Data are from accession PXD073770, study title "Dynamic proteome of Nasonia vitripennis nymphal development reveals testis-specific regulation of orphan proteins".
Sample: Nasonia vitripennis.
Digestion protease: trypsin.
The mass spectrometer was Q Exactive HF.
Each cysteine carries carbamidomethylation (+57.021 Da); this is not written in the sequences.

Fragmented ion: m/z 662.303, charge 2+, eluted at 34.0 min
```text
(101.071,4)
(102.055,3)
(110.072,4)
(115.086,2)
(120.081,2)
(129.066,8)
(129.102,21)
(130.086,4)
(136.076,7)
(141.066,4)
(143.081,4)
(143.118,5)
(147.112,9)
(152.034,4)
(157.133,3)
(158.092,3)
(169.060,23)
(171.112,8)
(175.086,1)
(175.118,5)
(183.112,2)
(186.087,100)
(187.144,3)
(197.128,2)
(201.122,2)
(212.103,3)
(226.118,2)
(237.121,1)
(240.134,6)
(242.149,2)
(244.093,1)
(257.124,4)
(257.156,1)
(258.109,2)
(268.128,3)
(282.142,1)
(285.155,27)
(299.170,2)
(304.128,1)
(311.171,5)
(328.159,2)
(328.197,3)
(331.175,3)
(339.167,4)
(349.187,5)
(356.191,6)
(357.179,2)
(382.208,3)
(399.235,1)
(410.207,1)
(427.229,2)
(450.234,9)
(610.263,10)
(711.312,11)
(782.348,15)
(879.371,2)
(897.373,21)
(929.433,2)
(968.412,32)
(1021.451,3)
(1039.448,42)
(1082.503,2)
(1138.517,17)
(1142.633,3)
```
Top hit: GQVAADATCTW[+15.9949]K
Estimated confidence: highly likely, 90%
Alternatives: none
PTMs: oxidation on W11 | Calculated mass: 1322.5925 Da | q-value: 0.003 | Organism: Nasonia vitripennis
Fragment annotation:
```text
(101.071,4) imm. Q
(102.055,3) unassigned
(110.072,4) unassigned
(115.086,2) AA-CO internal
(120.081,2) unassigned
(129.066,8) unassigned
(129.102,21) y1-H2O
(130.086,4) y1-NH3
(136.076,7) unassigned
(141.066,4) unassigned
(143.081,4) AA internal
(143.118,5) VA-CO internal
(147.112,9) y1
(152.034,4) unassigned
(157.133,3) unassigned
(158.092,3) a2
(169.060,23) b2-NH3
(171.112,8) VA internal
(175.086,1) unassigned
(175.118,5) unassigned
(183.112,2) unassigned
(186.087,100) b2
(187.144,3) unassigned
(197.128,2) unassigned
(201.122,2) unassigned
(212.103,3) unassigned
(226.118,2) unassigned
(237.121,1) unassigned
(240.134,6) unassigned
(242.149,2) VAA internal
(244.093,1) unassigned
(257.124,4) unassigned
(257.156,1) unassigned
(258.109,2) AAD internal
(268.128,3) b3-NH3
(282.142,1) unassigned
(285.155,27) b3
(299.170,2) QVA internal
(304.128,1) TW[+15.9949] internal
(311.171,5) unassigned
(328.159,2) unassigned
(328.197,3) a4
(331.175,3) y2-H2O
(339.167,4) b4-NH3
(349.187,5) y2
(356.191,6) b4
(357.179,2) VAAD internal
(382.208,3) unassigned
(399.235,1) a5
(410.207,1) b5-NH3
(427.229,2) b5
(450.234,9) y3
(610.263,10) y4
(711.312,11) y5
(782.348,15) y6
(879.371,2) y7-H2O
(897.373,21) y7
(929.433,2) unassigned
(968.412,32) y8
(1021.451,3) unassigned
(1039.448,42) y9
(1082.503,2) unassigned
(1138.517,17) y10
(1142.633,3) unassigned
```